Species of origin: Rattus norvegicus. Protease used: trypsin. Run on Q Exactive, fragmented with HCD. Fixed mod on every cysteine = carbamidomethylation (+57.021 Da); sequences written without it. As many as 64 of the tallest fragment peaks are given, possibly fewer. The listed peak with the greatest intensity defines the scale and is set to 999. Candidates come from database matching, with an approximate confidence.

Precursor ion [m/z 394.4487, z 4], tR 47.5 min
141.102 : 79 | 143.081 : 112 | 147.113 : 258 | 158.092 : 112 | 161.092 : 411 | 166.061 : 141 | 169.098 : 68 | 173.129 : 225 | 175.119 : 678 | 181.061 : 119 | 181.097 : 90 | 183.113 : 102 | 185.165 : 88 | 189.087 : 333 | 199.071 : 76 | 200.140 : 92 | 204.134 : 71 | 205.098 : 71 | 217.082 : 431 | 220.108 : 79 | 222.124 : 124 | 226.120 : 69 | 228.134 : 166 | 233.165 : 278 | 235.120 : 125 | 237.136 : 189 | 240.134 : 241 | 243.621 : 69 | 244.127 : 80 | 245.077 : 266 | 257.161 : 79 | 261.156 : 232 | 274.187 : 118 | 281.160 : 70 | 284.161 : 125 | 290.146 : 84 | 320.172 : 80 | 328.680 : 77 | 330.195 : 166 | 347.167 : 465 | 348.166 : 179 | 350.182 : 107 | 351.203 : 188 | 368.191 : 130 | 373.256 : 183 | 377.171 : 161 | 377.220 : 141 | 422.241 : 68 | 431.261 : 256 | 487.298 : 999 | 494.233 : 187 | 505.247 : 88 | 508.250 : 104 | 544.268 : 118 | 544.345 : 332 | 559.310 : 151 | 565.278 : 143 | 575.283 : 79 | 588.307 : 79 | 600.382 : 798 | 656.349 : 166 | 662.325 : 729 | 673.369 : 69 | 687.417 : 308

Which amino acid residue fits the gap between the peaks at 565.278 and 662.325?
The gap equals 97.047 and corresponds to proline (P), which has a residue mass of 97.053.

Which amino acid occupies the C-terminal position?
R (arginine).

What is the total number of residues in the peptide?
It contains 13 residues.

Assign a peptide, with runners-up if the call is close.
EKQYQVHPAFGDR
Posterior probability: 99%
Other contenders: n/a

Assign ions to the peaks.
662.33,y(6)
175.12,y(1)
347.17,y(3)
240.13,b(2)-18
494.23,y(4)
565.28,y(5)
368.19,b(3)-18
158.09,y(1)-17
505.25,y(9)-17^2
290.15,y(2)
Likely interfering peptide: TSINVVR [z=2] - b(2) 189.09, y(2) 274.19, y(3) 373.26, y(4) 487.30, y(5) 600.38, y(6) 687.42